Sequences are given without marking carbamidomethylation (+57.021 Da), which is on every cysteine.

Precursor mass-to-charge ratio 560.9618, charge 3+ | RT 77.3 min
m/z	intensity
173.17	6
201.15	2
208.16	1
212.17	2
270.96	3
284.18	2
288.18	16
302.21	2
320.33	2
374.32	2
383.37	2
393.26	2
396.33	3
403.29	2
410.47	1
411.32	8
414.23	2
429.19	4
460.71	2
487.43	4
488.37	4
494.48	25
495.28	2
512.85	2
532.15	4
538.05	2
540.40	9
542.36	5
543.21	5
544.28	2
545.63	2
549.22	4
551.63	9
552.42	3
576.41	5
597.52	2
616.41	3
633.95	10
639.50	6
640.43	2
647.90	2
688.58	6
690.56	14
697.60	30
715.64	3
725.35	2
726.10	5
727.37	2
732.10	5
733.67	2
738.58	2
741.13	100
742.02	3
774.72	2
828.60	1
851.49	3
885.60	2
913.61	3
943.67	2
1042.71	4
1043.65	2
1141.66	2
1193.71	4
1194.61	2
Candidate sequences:
- SITLDHEFVVHDIR (confident)
PTMs: none; Matched intensity: 67%; Cleavages seen: 7 of 13; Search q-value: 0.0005; From protein: Putative septation protein SpoVG (spoVG, P28015); Order taken from the database: S1-I2, H6-V9, H11-D12, I13-R14
Assigned peaks:
173.17	6	a2
201.15	2	b2
208.16	1	?
212.17	2	?
270.96	3	y4 2+
284.18	2	b3-H2O
288.18	16	y2
302.21	2	?
320.33	2	?
374.32	2	?
383.37	2	?
393.26	2	?
396.33	3	?
403.29	2	?
410.47	1	?
411.32	8	?
414.23	2	?
429.19	4	?
460.71	2	?
487.43	4	?
488.37	4	?
494.48	25	y12 3+
495.28	2	?
512.85	2	?
532.15	4	?
538.05	2	?
540.40	9	y4
542.36	5	?
543.21	5	?
544.28	2	?
545.63	2	?
549.22	4	?
551.63	9	?
552.42	3	?
576.41	5	y9 2+
597.52	2	?
616.41	3	?
633.95	10	y10 2+
639.50	6	y5
640.43	2	y5 13C
647.90	2	?
688.58	6	b12-H2O 2+
690.56	14	y11 2+
697.60	30	b12 2+
715.64	3	?
725.35	2	?
726.10	5	?
727.37	2	?
732.10	5	y12-H2O 2+
733.67	2	?
738.58	2	?
741.13	100	y12 2+
742.02	3	?
774.72	2	?
828.60	1	?
851.49	3	?
885.60	2	?
913.61	3	?
943.67	2	?
1042.71	4	b9
1043.65	2	b9 13C
1141.66	2	b10
1193.71	4	?
1194.61	2	?

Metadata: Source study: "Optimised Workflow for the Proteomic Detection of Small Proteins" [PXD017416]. This one is from Bacillus subtilis subsp. subtilis str. 168. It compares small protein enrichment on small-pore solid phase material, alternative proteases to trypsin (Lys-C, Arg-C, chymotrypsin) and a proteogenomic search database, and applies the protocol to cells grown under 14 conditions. Sample conditions: strain: 168 trp+; material: cells; extract: trypsin digest; method: LTQ Orbitrap Elite, CID. Peptides were produced with trypsin as the protease. Note that fragmentation was by CID. Low-resolution MS/MS; allow 0.5 m/z on fragment masses.